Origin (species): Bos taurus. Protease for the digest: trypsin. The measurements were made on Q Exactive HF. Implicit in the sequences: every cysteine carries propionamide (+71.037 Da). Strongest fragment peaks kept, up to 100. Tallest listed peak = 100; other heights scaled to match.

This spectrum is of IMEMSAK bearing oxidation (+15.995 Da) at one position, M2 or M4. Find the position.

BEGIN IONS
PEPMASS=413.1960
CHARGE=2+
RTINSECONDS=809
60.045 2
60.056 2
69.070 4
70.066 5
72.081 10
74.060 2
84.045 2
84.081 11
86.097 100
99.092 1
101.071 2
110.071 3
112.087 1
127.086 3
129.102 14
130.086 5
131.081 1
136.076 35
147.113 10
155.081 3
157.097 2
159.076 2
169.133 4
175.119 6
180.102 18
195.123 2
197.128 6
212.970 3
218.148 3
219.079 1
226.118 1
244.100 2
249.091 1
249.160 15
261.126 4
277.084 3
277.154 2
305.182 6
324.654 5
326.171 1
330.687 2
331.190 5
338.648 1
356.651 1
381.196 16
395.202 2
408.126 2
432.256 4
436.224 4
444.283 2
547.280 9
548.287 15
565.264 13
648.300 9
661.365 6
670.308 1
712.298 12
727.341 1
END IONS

On the basis of b2 at 261.126, y4 at 436.224 and y5 at 565.264, the site that fits is M2, not M4. Modification site M2, peptide IM(+15.99)EMSAK.

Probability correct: 0.99
Fragment assignments: 60.045 is immonium S, 84.045 is immonium E-H2O, 84.081 is immonium K-NH3, 86.097 is immonium L/I, 129.102 is y1-H2O, 130.086 is y1-NH3, 147.113 is y1, 197.128 is b2-CH4SO, 218.148 is y2, 261.126 is b2, 305.182 is y3, 324.654 is y6-CH4SO^2+, 326.171 is b3-CH4SO, 356.651 is y6^2+, 381.196 is parent-CH4SO^2+, 408.126 is int. M(+15.99)EM, 436.224 is y4, 565.264 is y5, 648.300 is y6-CH4SO, 712.298 is y6